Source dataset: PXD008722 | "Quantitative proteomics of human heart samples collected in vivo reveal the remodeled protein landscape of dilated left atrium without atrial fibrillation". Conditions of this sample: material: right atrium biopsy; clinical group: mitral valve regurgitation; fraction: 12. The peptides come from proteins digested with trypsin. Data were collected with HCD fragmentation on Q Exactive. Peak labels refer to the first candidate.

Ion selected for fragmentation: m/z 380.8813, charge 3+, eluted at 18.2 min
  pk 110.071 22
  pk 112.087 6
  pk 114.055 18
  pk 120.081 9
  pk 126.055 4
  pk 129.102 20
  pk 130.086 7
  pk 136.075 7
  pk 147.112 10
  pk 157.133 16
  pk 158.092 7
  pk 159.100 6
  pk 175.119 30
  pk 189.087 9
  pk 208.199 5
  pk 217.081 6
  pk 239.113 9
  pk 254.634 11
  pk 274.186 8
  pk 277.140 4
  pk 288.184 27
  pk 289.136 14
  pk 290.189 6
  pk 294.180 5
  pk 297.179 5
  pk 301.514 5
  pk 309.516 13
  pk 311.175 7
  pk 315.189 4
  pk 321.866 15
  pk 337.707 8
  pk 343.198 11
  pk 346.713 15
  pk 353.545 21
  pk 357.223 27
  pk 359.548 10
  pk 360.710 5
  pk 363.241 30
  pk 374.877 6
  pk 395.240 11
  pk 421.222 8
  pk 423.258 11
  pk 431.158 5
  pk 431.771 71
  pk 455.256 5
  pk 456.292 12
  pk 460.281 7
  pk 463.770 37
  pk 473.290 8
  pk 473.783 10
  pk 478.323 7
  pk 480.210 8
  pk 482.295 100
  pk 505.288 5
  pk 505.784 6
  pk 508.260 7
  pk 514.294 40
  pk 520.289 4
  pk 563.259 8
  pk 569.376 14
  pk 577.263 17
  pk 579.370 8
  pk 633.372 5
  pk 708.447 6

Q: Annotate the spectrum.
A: 110.071 is immonium H, 112.087 is immonium R-NH3, 114.055 is b1, 158.092 is y1-NH3, 175.119 is y1, 254.634 is b4++, 274.186 is y2, 309.516 is y7+++, 311.175 is b5++, 343.198 is y8+++, 357.223 is y3-CH4SO, 359.548 is precursor-CH4SO+++, 360.710 is b6++, 363.241 is y6-CH4SO++, 374.877 is precursor-H2O+++, 395.240 is y6++, 421.222 is y3, 431.771 is y7-CH4SO++, 455.256 is y7-NH3++, 456.292 is y4-CH4SO, 463.770 is y7++, 482.295 is y8-CH4SO++, 505.288 is y8-H2O++, 505.784 is y8-NH3++, 508.260 is b4, 514.294 is y8++, 520.289 is y4, 569.376 is y5-CH4SO, 633.372 is y5

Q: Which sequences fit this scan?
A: (ac)-ATHRLVM(ox)VR
Confidence: firm